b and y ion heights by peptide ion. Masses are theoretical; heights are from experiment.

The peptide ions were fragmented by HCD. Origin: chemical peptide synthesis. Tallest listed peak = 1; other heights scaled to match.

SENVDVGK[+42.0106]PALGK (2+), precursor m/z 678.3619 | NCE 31
<pre>
* {147.1128, 0.11} "y1"
* {204.1343, 0.22} "y2"
* {217.0819, 0.39} "b2"
* {317.2183, 0.14} "y3"
* {331.1248, 0.49} "b3"
* {430.1932, 0.13} "b4"
* {485.3082, 1.00} "y5"
* {545.2202, 0.05} "b5"
* {655.4138, 0.07} "y6"
* {712.4352, 0.59} "y7"
* {811.5036, 0.32} "y8"
* {926.5306, 0.81} "y9"
* {1025.5990, 0.13} "y10"
* {1139.6418, 0.13} "y11"
</pre>

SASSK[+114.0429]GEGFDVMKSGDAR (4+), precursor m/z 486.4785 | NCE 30
<pre>
* {159.0764, 0.57} "b2"
* {175.1190, 0.06} "y1"
* {246.1084, 0.05} "b3"
* {246.1561, 0.87} "y2"
* {253.1219, 0.01} "y5^2"
* {317.1694, 0.09} "y6^2"
* {361.1830, 0.03} "y3"
* {382.6896, 0.11} "y7^2"
* {418.2045, 0.10} "y4"
* {432.2238, 0.16} "y8^2"
* {489.7373, 0.26} "y9^2"
* {505.2365, 0.47} "y5"
* {528.2437, 0.03} "b15^3"
* {537.5912, 0.19} "y14^3"
* {563.2715, 0.08} "y10^2"
* {566.6019, 0.10} "y15^3"
* {575.2784, 0.05} "b5"
* {590.2675, 0.02} "b11^2"
* {591.7822, 0.46} "y11^2"
* {595.6126, 0.21} "y16^3"
* {619.2916, 0.04} "y17^3"
* {632.2998, 0.03} "b6"
* {633.3315, 0.34} "y6"
* {656.3035, 0.15} "y12^2"
* {684.8143, 1.00} "y13^2"
* {764.3719, 0.22} "y7"
* {805.8832, 0.09} "y14^2"
* {818.3639, 0.03} "b8"
* {863.4404, 0.07} "y8"
* {978.4673, 0.08} "y9"
</pre>

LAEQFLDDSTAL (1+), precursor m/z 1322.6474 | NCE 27
<pre>
* {185.1284, 0.07} "b2"
* {314.1711, 0.14} "b3"
* {442.2296, 0.38} "b4"
* {589.2980, 1.00} "b5"
* {702.3821, 0.58} "b6"
* {734.3567, 0.18} "y7"
* {817.4091, 0.47} "b7"
* {881.4251, 0.13} "y8"
* {932.4360, 0.70} "b8"
* {1009.4836, 0.07} "y9"
* {1019.4680, 0.28} "b9"
* {1120.5157, 0.17} "b10"
* {1191.5529, 0.25} "b11"
</pre>

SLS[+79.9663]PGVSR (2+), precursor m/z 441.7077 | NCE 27
<pre>
* {175.1190, 0.11} "y1"
* {201.1234, 0.30} "b2"
* {258.1505, 0.33} "y5^2"
* {262.1510, 0.09} "y2"
* {361.2194, 0.15} "y3"
* {368.1217, 0.11} "b3"
* {418.2408, 0.26} "y4"
* {515.2936, 1.00} "y5"
* {621.2643, 0.03} "b6"
* {682.2920, 0.27} "y6"
</pre>

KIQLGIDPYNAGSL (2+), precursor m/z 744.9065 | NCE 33
<pre>
* {132.1019, 0.32} "y1"
* {219.1339, 0.59} "y2"
* {242.1863, 0.07} "b2"
* {276.1554, 0.12} "y3"
* {347.1925, 0.07} "y4"
* {370.2449, 0.23} "b3"
* {384.7343, 0.03} "b7^2"
* {433.2607, 0.16} "b8^2"
* {461.2354, 0.09} "y5"
* {483.3289, 0.23} "b4"
* {514.7924, 0.02} "b9^2"
* {540.3504, 0.12} "b5"
* {571.8138, 0.08} "b10^2"
* {607.3324, 0.19} "b11^2"
* {624.2988, 0.01} "y6"
* {635.8431, 0.02} "b12^2"
* {653.4344, 0.53} "b6"
* {721.3515, 0.14} "y7"
* {768.4614, 1.00} "b7"
* {836.3785, 0.04} "y8"
* {865.5142, 0.10} "b8"
* {1028.5775, 0.27} "b9"
* {1142.6205, 0.10} "b10"
* {1213.6576, 0.05} "b11"
* {1270.6790, 0.04} "b12"
</pre>

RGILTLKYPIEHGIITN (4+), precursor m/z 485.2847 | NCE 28
<pre>
* {133.0608, 0.58} "y1"
* {234.1084, 0.11} "y2"
* {327.2139, 0.02} "b3"
* {440.2980, 0.02} "b4"
* {473.2976, 0.18} "b8^2"
* {474.6136, 0.15} "b12^3"
* {493.6208, 1.00} "b13^3"
* {531.3155, 0.68} "b14^3"
* {541.3456, 0.05} "b5"
* {569.0102, 0.25} "b15^3"
* {602.6927, 0.08} "b16^3"
* {642.8873, 0.06} "b11^2"
* {654.4297, 0.15} "b6"
* {711.4168, 0.04} "b12^2"
* {739.9276, 0.16} "b13^2"
* {782.5247, 0.08} "b7"
* {796.4696, 0.24} "b14^2"
* {853.0116, 0.04} "b15^2"
* {945.5880, 0.02} "b8"
</pre>

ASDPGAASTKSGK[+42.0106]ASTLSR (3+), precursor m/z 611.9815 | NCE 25
<pre>
* {159.0764, 0.06} "b2"
* {274.1034, 0.10} "b3"
* {371.1561, 0.02} "b4"
* {428.1776, 0.04} "b5"
* {499.2147, 0.12} "b6"
* {563.3148, 0.06} "y5"
* {570.2518, 0.06} "b7"
* {589.3304, 0.06} "y11^2"
* {632.8464, 0.27} "y12^2"
* {634.3519, 0.06} "y6"
* {668.3650, 0.50} "y13^2"
* {703.8835, 0.17} "y14^2"
* {732.3943, 0.29} "y15^2"
* {780.9207, 1.00} "y16^2"
* {838.4341, 0.21} "y17^2"
* {881.9501, 0.06} "y18^2"
* {948.5109, 0.02} "y9"
</pre>

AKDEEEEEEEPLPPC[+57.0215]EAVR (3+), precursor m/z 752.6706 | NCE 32
<pre>
* {175.1190, 0.03} "y1"
* {200.1394, 0.02} "b2"
* {345.2245, 0.03} "y3"
* {366.1789, 0.14} "y6^2"
* {414.7053, 1.00} "y7^2"
* {444.2089, 0.02} "b4"
* {474.2671, 0.02} "y4"
* {519.7737, 0.01} "y9^2"
* {573.2515, 0.04} "b5"
* {634.2977, 0.05} "y5"
* {658.2623, 0.02} "b11^2"
* {702.2941, 0.05} "b6"
* {731.3505, 0.27} "y6"
* {828.4033, 0.88} "y7"
* {831.3367, 0.06} "b7"
* {941.4873, 0.03} "y8"
* {960.3793, 0.07} "b8"
* {1038.5400, 0.15} "y9"
* {1089.4219, 0.08} "b9"
* {1218.4645, 0.16} "b10"
* {1428.6013, 0.05} "b12"
</pre>